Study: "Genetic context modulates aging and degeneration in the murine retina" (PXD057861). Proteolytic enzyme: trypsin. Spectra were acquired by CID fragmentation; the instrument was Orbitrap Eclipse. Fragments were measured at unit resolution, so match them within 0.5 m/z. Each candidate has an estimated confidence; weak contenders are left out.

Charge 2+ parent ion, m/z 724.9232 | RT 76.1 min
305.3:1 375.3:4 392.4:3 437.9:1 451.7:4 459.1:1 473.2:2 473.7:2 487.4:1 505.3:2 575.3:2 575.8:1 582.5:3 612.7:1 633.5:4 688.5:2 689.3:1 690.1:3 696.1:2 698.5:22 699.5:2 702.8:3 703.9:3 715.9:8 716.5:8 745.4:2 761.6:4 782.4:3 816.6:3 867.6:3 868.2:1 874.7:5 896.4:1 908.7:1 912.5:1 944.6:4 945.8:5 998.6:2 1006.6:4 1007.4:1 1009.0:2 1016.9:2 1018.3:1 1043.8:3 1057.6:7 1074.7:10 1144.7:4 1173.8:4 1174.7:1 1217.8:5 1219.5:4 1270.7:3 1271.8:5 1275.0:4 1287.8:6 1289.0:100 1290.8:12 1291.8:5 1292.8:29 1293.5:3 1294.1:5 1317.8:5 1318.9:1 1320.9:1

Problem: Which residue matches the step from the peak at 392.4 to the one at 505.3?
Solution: Observed 112.9, residue mass 113.1, matched to leucine or isoleucine (L/I).

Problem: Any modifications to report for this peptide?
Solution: Yes. To be listed: a TMTpro tag on the N-terminus.

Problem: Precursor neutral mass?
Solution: 1447.832 Da, calculated as (m/z − 1.00728) × 2.

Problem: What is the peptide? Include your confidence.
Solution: [TMTpro]-SLQQLAEVTR - 99%

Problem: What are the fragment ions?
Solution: {"375.3": "y3", "688.5": "y6", "816.6": "y7", "944.6": "y8", "392.4": "b1", "505.3": "b2", "633.5": "b3", "761.6": "b4", "874.7": "b5", "945.8": "b6", "1074.7": "b7", "1173.8": "b8", "1275.0": "b9", "1174.7": "b8 isotope"}

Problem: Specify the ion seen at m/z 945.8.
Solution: The peak at m/z 945.8 belongs to b6, i.e. the first 6 residues (SLQQLA), charge 1+.